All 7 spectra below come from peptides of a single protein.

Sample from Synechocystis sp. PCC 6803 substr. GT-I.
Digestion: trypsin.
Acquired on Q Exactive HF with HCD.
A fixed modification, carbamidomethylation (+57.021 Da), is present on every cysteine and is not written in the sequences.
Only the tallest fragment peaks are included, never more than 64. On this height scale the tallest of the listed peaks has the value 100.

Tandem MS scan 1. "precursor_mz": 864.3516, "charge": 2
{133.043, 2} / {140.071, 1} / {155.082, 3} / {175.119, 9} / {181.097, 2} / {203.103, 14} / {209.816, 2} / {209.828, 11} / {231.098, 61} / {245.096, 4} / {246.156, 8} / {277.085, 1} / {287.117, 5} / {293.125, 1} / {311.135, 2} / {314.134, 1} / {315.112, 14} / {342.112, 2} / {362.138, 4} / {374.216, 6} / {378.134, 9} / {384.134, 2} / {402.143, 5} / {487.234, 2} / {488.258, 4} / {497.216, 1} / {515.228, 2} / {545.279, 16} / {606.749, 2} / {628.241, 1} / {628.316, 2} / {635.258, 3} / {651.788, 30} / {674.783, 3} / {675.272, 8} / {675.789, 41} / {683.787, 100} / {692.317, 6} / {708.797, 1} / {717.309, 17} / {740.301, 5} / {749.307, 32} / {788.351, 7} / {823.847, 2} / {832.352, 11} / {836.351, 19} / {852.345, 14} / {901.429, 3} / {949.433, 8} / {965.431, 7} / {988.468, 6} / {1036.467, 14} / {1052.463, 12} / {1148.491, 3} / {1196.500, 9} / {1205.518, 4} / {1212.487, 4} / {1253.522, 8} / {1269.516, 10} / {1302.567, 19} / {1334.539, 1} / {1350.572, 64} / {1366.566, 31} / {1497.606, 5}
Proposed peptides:
1. TEMPGCSLCM(+15.99)GNQAR: near certain
Peaks accounted for: C(cam) immonium (133.043); int PG (155.082); y1 (175.119); a2 (203.103); b2 (231.098); y2 (246.156); int PGC (315.112); b3 (362.138); y3 (374.216); int PGCS (402.143); y4 (488.258); int PGCSL (515.228); y5 (545.279); y10++ (606.749); y6-CH4SO (628.316); y11++ (635.258); y12-CH4SO++ (651.788); y12-H2O++ (674.783); y12-NH3++ (675.272); y12++ (683.787); y6 (692.317); y13-CH4SO++ (717.309); y13-H2O++ (740.301); y13++ (749.307); y7-CH4SO (788.351); parent-CH4SO++ (832.352); y7 (852.345); y8-CH4SO (901.429); y8 (965.431); y9-CH4SO (988.468); y9 (1052.463); y10-CH4SO (1148.491); y11-CH4SO (1205.518); y10 (1212.487); y11 (1269.516); y12-CH4SO (1302.567); y12 (1366.566); y13 (1497.606)

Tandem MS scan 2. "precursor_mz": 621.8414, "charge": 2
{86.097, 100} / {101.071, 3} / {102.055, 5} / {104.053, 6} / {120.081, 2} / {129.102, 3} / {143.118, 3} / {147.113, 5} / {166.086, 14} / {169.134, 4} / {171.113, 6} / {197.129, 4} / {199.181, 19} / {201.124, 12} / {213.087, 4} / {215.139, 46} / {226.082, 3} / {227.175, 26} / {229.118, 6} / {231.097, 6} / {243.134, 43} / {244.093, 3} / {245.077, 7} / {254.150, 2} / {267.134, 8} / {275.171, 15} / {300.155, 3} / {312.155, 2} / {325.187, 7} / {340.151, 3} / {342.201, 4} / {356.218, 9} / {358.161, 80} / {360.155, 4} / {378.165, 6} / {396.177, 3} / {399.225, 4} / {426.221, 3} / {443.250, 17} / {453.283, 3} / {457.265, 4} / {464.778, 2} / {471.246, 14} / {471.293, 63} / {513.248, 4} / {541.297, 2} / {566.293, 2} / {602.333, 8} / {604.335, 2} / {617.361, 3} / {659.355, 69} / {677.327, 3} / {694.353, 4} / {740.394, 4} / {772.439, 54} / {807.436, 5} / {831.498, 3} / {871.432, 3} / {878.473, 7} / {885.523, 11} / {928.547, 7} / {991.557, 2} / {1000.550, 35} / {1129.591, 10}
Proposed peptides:
1. IEDILGMPVGAK: near certain
Peaks accounted for: L/I immonium (86.097); E immonium (102.055); M immonium (104.053); y1-H2O (129.102); int LG-CO (143.118); y1 (147.113); int PV-CO (169.134); int LG (171.113); int PV (197.129); int IL-CO (199.181); y2-NH3 (201.124); a2 (215.139); int IL (227.175); int DI (229.118); b2 (243.134); int ED (245.077); int PVG (254.150); y3 (275.171); int PVGA (325.187); b3-H2O (340.151); int DIL (342.201); b3 (358.161); int DILG (399.225); a4 (443.250); b4 (471.246); y5 (471.293); y6 (602.333); y7 (659.355); y8 (772.439); y9 (885.523); y10 (1000.550); y11 (1129.591)

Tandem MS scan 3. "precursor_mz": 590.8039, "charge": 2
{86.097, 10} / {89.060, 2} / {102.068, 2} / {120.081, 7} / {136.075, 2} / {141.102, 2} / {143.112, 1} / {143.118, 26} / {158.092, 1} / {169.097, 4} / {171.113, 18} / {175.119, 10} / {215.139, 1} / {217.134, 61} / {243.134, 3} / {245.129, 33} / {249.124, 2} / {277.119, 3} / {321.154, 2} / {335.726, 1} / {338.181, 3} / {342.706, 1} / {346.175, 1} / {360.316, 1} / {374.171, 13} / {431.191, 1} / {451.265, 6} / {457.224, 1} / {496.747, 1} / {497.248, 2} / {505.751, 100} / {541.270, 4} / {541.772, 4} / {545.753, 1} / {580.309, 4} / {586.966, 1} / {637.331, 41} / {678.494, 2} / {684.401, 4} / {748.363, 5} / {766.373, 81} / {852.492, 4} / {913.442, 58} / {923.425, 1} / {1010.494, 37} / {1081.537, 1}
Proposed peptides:
1. VAPFEGELYR: near certain
Peaks accounted for: L/I immonium (86.097); F immonium (120.081); Y immonium (136.075); int AP-CO (141.102); a2 (143.118); y1-NH3 (158.092); int AP (169.097); b2 (171.113); y1 (175.119); int EL-CO (215.139); int PF-CO (217.134); int EL (243.134); int PF (245.129); int FE-CO (249.124); int FE (277.119); y2-NH3 (321.154); y2 (338.181); int PFE (374.171); int PFEG (431.191); y3 (451.265); y7++ (457.224); y8-H2O++ (496.747); y8++ (505.751); y9++ (541.270); y9++ iso1 (541.772); y4 (580.309); y5 (637.331); y6-H2O (748.363); y6 (766.373); y7 (913.442); y8 (1010.494); y9 (1081.537)

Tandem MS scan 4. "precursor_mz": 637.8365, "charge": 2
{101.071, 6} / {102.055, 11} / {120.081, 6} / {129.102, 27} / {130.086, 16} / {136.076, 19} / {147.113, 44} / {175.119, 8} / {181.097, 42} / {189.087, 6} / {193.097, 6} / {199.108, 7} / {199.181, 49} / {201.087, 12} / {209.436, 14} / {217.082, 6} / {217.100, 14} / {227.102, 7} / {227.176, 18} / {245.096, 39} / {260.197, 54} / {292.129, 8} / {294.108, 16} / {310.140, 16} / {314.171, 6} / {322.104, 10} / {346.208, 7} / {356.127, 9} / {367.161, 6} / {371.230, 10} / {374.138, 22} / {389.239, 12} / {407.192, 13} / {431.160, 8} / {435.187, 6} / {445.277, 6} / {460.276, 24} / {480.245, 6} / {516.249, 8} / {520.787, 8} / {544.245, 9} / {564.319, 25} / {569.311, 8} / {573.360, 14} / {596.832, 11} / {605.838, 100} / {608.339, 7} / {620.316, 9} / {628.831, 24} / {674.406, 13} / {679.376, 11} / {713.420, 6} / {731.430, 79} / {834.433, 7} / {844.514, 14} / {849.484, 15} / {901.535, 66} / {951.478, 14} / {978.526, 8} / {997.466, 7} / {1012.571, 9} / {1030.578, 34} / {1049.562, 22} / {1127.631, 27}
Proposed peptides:
1. M(+15.99)PEGLGTIAELK: near certain
Peaks accounted for: E immonium (102.055); y1-H2O (129.102); y1-NH3 (130.086); y1 (147.113); b2-CH4SO (181.097); int PE-CO (199.108); int AE (201.087); a2 (217.100); int PE (227.102); b2 (245.096); y2 (260.197); b3-CH4SO (310.140); int IAE (314.171); b3-H2O (356.127); b4-CH4SO (367.161); y3-H2O (371.230); b3 (374.138); y3 (389.239); b4 (431.160); y4 (460.276); b5-CH4SO (480.245); a5 (516.249); b5 (544.245); y11++ (564.319); y5 (573.360); parent-CH4SO++ (605.838); parent-H2O++ (628.831); y6 (674.406); y7-H2O (713.420); y7 (731.430); y8 (844.514); y9 (901.535); b10-CH4SO (951.478); b10-H2O (997.466); y10-H2O (1012.571); y10 (1030.578); y11 (1127.631)
Apparently also in the isolation window: LIAEGIAYVAQK [z=2] - b2 (227.176); y3 (346.208); y4 (445.277); y5 (608.339); y6 (679.376); y8 (849.484); y9 (978.526); y10 (1049.562)

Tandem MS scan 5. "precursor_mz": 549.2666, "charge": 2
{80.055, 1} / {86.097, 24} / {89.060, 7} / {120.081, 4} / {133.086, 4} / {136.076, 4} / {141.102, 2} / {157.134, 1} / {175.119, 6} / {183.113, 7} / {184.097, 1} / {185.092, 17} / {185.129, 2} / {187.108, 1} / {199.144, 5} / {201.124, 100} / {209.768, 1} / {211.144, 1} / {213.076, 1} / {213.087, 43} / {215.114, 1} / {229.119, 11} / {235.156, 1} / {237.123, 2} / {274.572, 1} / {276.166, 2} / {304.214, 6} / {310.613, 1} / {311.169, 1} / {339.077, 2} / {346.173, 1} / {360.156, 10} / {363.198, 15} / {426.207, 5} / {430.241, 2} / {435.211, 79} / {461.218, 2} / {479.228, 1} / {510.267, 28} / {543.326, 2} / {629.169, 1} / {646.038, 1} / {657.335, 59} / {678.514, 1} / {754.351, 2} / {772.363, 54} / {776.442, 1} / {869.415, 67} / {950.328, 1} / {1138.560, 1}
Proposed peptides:
1. DLPDFFSTR: near certain
Peaks accounted for: L/I immonium (86.097); F immonium (120.081); y1 (175.119); int PD-CO (185.092); a2 (201.124); int LP (211.144); int PD (213.087); b2 (229.119); y2 (276.166); y3-NH3 (346.173); int PDF (360.156); y3 (363.198); y7-H2O++ (426.207); y7++ (435.211); y4 (510.267); y5 (657.335); y6-H2O (754.351); y6 (772.363); y7 (869.415)

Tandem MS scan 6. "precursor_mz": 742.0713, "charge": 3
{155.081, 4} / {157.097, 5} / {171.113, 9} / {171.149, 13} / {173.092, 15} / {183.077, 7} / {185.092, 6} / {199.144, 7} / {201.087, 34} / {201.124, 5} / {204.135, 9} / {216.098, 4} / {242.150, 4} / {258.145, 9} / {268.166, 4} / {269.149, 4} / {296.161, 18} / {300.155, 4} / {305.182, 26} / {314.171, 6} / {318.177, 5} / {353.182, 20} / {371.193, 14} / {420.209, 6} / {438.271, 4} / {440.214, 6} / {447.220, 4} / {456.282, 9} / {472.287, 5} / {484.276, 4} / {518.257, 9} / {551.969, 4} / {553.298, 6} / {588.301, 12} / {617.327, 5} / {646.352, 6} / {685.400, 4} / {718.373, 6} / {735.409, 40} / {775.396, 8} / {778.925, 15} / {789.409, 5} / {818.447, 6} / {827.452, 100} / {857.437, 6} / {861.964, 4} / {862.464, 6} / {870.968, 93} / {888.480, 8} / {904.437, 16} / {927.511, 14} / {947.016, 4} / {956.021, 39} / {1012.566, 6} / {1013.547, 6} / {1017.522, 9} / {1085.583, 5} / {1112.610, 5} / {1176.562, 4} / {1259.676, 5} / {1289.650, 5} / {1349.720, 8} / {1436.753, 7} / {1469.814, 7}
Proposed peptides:
1. EALGLSPSPLFVRPTAPADTGK: near certain
Peaks accounted for: int SP-CO (157.097); int LG (171.113); a2 (173.092); b2-H2O (183.077); int SP (185.092); b2 (201.087); int LS (201.124); y2 (204.135); int ALG (242.150); int GLS (258.145); b3-H2O (296.161); y3 (305.182); b3 (314.171); b4-H2O (353.182); b4 (371.193); y4 (420.209); a5 (456.282); b5 (484.276); b6-H2O (553.298); y6 (588.301); y14++ (735.409); y15++ (778.925); y16-H2O++ (818.447); y16++ (827.452); y9 (857.437); y17-H2O++ (861.964); y17-H2O++ iso1 (862.464); y17++ (870.968); y18++ (927.511); y19-H2O++ (947.016); y19++ (956.021); y20++ (1012.566); y10 (1013.547); b11 (1112.610); y12 (1259.676); y14 (1469.814)

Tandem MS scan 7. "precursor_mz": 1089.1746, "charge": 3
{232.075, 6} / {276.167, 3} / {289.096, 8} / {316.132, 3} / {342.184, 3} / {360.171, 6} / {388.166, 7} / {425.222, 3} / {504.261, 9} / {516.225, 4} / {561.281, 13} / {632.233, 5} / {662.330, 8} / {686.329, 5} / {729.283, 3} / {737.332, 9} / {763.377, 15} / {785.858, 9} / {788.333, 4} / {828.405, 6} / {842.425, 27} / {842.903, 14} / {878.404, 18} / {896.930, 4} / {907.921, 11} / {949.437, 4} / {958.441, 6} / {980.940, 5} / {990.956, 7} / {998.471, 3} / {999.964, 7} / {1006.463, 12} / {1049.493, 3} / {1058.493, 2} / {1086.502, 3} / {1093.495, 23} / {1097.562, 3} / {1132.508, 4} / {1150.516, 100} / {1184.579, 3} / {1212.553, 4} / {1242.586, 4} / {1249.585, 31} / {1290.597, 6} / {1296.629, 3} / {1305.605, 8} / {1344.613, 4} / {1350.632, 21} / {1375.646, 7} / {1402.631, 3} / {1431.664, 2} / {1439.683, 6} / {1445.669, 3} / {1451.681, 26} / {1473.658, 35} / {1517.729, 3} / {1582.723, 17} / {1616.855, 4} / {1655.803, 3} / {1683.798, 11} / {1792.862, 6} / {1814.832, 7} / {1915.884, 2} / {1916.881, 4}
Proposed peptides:
1. ACGVQGIRPGTSCEPIMTTVGSQDTTGPMTR: near certain
Peaks accounted for: b2 (232.075); y2 (276.167); b3 (289.096); int PIM (342.184); a4 (360.171); b4 (388.166); y4 (504.261); b5 (516.225); y5 (561.281); int PGTSCE (632.233); y6 (662.330); b7 (686.329); b14++ (737.332); y7 (763.377); b15++ (785.858); b8 (842.425); y8 (878.404); y17++ (896.930); b17++ (907.921); b18-H2O++ (949.437); b18++ (958.441); b19-H2O++ (999.964); y9 (1006.463); b20-H2O++ (1049.493); y10 (1093.495); b11 (1097.562); y11-H2O (1132.508); y11 (1150.516); b12 (1184.579); y23++ (1212.553); y12 (1249.585); y24++ (1290.597); b13 (1344.613); y13 (1350.632); y26++ (1375.646); y27++ (1439.683); a14 (1445.669); y14 (1451.681); b14 (1473.658); y29++ (1517.729); y15 (1582.723); a16 (1655.803); b16 (1683.798); y17 (1792.862); b17 (1814.832); b18 (1915.884); b18 iso1 (1916.881)

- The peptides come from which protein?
  Aconitate hydratase B (acnB, P74582).

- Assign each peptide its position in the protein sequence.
  MPEGLGTIAELK (207-218), EALGLSPSPLFVRPTAPADTGK (349-370), ACGVQGIRPGTSCEPIMTTVGSQDTTGPMTR (382-412), DLPDFFSTR (449-457), TEMPGCSLCMGNQAR (753-767), VAPFEGELYR (823-832), IEDILGMPVGAK (857-868).

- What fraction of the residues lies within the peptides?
  Sequence coverage: 111/868 residues, 13%.